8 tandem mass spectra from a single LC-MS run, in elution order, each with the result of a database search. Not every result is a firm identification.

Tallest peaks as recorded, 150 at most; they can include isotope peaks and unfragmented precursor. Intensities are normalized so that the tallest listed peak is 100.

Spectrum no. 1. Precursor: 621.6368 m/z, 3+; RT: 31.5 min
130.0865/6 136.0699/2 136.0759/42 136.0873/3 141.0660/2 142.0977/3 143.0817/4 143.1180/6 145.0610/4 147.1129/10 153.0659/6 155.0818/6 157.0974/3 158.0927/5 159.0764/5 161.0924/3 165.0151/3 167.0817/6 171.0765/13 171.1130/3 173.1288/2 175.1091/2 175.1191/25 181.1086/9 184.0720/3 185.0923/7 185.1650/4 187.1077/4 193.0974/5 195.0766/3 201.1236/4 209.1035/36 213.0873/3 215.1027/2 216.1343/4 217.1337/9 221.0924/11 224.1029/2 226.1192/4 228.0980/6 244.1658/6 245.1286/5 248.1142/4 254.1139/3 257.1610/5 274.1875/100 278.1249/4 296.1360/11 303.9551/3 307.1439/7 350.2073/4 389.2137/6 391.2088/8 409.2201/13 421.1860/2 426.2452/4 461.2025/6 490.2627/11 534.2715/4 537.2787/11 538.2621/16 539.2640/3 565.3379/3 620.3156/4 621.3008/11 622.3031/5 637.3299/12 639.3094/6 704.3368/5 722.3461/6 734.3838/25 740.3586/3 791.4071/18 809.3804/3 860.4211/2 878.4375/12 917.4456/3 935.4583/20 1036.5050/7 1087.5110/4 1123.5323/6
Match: HASLQ(deam)TTSTGSGPFTDVR
Match probability: 0.98
Mass error: +4.3 ppm | Explained intensity: 64% | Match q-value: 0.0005
Annotated peaks:
ion	m/z
AS-H2O internal	141.0660
GS internal	145.0610
GP internal	155.0818
y1-NH3	158.0927
AS internal	159.0764
SL-CO internal	173.1288
y1	175.1191
a2	181.1086
DV-CO internal	187.1077
SL internal	201.1236
b2	209.1035
DV internal	215.1027
PF-CO internal	217.1337
PF internal	245.1286
y2-NH3	257.1610
y2	274.1875
b3-H2O	278.1249
b3	296.1360
y3	389.2137
b4-H2O	391.2088
b4	409.2201
PFTD internal	461.2025
y4	490.2627
b5	538.2621
b5 M+1	539.2640
y5	637.3299
b6	639.3094
b7-H2O	722.3461
y6	734.3838
b7	740.3586
y7	791.4071
b8-H2O	809.3804
y8-H2O	860.4211
y8	878.4375
y9-H2O	917.4456
y9	935.4583
y10	1036.5050
y11	1123.5323

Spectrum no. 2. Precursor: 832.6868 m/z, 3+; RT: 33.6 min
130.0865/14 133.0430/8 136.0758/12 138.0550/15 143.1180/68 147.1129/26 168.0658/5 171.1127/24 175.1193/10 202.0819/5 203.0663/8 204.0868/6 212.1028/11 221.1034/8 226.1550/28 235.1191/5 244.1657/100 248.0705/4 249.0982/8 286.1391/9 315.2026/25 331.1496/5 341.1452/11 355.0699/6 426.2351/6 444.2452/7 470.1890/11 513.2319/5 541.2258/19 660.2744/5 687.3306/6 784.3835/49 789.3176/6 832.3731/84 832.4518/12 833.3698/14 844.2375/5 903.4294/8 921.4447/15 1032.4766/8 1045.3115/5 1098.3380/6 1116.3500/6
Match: GIDSC(cam)DGDSGGAFAIQHPNEEAPK, carrying an aluminium ion in place of three protons (+23.958 Da) at an undetermined site
Match probability: 0.90
Annotated peaks:
ion	m/z
y1-NH3	130.0865
imm. C(cam)	133.0430
a2	143.1180
y1	147.1129
b2	171.1127
SGG internal	202.0819
DS internal	203.0663
PN internal	212.1028
y2-H2O	226.1550
HP internal	235.1191
y2	244.1657
SC(cam) internal	248.0705
b3	286.1391
y3	315.2026
PNE internal	341.1452
y4-H2O	426.2351
y4	444.2452
PNEE internal	470.1890
PNEEA internal	541.2258
y6	687.3306
y7	784.3835
b8	844.2375
y8-H2O	903.4294
y8	921.4447
y9-NH3	1032.4766
b11	1045.3115
b12-H2O	1098.3380
b12	1116.3500

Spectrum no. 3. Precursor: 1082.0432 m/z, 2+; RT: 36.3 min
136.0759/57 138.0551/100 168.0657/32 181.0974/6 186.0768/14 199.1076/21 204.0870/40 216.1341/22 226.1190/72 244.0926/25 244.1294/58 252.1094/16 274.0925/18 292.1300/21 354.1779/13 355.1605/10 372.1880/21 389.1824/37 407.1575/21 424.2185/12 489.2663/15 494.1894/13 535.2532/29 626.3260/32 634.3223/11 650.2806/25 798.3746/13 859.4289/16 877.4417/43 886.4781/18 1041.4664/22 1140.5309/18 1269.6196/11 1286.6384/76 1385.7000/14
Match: (cam)-VSYQDKVPSTDFLHNEVK
Match probability: 0.40
Annotated peaks:
ion	m/z
imm. Y	136.0759
a2	216.1341
b2-H2O	226.1190
QD internal	244.0926
b2	244.1294
HN internal	252.1094
YQ internal	292.1300
QDK internal	372.1880
b3-H2O	389.1824
YQD internal	407.1575
y4	489.2663
SYQD internal	494.1894
b4	535.2532
y5	626.3260
b5	650.2806
b7-H2O	859.4289
b7	877.4417
y7	886.4781
y11-NH3	1269.6196
y11	1286.6384
y12	1385.7000

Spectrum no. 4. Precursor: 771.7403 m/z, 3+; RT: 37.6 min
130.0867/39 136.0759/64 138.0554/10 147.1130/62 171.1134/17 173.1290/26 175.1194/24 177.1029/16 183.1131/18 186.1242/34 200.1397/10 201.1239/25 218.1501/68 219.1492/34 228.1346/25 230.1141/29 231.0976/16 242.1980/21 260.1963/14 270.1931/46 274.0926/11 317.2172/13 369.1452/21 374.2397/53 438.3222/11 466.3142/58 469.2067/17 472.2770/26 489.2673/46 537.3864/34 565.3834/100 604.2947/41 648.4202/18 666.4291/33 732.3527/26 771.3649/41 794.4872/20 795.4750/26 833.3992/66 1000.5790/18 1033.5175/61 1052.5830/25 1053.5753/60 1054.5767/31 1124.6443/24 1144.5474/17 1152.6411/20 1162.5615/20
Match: RIPVVTQGSN(deam)VQSLTQDDGVAK
Match probability: 0.70
Runners-up: RIPVVTQ(deam)GSNVQSLTQDDGVAK (confidence 0.15); RIPVVTQGSNVQ(deam)SLTQDDGVAK (confidence 0.05)
The fragments leave the site open.
Annotated peaks for the leading candidate:
ion	m/z
y1-NH3	130.0867
y1	147.1130
VA internal	171.1134
b3-H2O^2	175.1194
y2-H2O	200.1397
y2-NH3	201.1239
y2	218.1501
VQ internal	228.1346
TQ internal	230.1141
a2	242.1980
b2	270.1931
y3	317.2172
y4	374.2397
a4	438.3222
b4	466.3142
y5	489.2673
a5	537.3864
b5	565.3834
y6	604.2947
b6-H2O	648.4202
b6	666.4291
y7	732.3527
b7	794.4872
y8	833.3992
y10	1033.5175
b10	1053.5753
b10 M+1	1054.5767
a11	1124.6443
y11-NH3	1144.5474
b11	1152.6411

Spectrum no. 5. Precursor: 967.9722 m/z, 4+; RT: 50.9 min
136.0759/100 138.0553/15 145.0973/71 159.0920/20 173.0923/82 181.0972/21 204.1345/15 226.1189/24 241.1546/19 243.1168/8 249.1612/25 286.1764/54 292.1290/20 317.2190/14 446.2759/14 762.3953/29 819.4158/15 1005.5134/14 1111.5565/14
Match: TAIYQPQPH(cam)PQPAPYGHC(cam)VTDSGVVYSVGMQWLK
Match probability: 0.15
Runners-up: TAIYQPQPHPQPAPYGH(cam)C(cam)VTDSGVVYSVGMQWLK (confidence 0.15)
The fragments leave the site open.
Annotated peaks for the leading candidate:
ion	m/z
imm. Y	136.0759
a2	145.0973
imm. W	159.0920
b2	173.0923
QP internal	226.1189
b3	286.1764
YQ internal	292.1290
y3	446.2759
y6	762.3953
y9	1111.5565

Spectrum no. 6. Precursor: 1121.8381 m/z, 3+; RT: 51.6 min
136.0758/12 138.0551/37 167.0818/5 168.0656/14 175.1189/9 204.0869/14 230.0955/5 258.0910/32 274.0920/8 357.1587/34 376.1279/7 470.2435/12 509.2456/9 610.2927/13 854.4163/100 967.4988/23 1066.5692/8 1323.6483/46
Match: GVSC(cam)QETAVTQTYGGNSNGEPC(cam)VLPFTYNGR
Match probability: 0.60
Annotated peaks:
ion	m/z
imm. Y	136.0758
y1	175.1189
PC(cam)-CO internal	230.0955
PC(cam) internal	258.0910
PC(cam)V internal	357.1587
SC(cam)Q internal	376.1279
PC(cam)VL internal	470.2435
y4	509.2456
y5	610.2927
y7	854.4163
y8	967.4988
y9	1066.5692
y11	1323.6483

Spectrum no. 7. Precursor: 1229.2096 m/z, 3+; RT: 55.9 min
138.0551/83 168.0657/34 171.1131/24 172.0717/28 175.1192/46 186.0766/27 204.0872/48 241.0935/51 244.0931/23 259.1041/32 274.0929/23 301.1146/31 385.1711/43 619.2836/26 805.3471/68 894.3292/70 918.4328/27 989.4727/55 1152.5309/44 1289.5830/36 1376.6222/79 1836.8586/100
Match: GNSVDQGLGQPTADSC(cam)FDPYTVSHYAIGEEWER
Match probability: 0.90
Mass error: +0.2 ppm | Explained intensity: 71% | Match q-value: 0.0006
Annotated peaks:
ion	m/z
GL internal	171.1131
b2	172.0717
y1	175.1192
b3-H2O	241.0935
DQ internal	244.0931
b3	259.1041
DQG internal	301.1146
PTAD internal	385.1711
y4	619.2836
y6	805.3471
y7	918.4328
y8	989.4727
y9	1152.5309
y10	1289.5830
y11	1376.6222
y15	1836.8586

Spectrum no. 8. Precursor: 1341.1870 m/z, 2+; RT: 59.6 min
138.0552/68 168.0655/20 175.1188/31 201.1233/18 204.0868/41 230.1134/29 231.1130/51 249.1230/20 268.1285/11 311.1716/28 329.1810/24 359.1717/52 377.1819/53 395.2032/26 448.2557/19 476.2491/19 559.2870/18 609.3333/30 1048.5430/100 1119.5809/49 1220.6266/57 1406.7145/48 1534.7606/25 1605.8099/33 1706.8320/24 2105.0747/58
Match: FTQVTPTSLTAQWTAPN(deam)VQLTGYR
Match probability: 0.55
Runners-up: FTQVTPTSLTAQWTAPNVQ(deam)LTGYR (confidence 0.40)
The fragments leave the site open.
Annotated peaks for the leading candidate:
ion	m/z
y1	175.1188
VT internal	201.1233
TQ internal	230.1134
b2-H2O	231.1130
b2	249.1230
TQV-H2O internal	311.1716
TQV internal	329.1810
b3-H2O	359.1717
b3	377.1819
y3	395.2032
a4	448.2557
b4	476.2491
b5-H2O	559.2870
y5	609.3333
y9	1048.5430
y10	1119.5809
y11	1220.6266
y12	1406.7145
y13	1534.7606
y14	1605.8099
y15	1706.8320
y19	2105.0747

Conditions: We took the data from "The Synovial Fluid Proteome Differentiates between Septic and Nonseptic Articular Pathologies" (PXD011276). The sample comes from Equus caballus. Recorded for this sample: material: synovial fluid; health: osteochondrosis; extract: ProteoMiner low-abundance protein enrichment, on-bead tryptic digest. Digestion: trypsin. Data acquired on Q Exactive.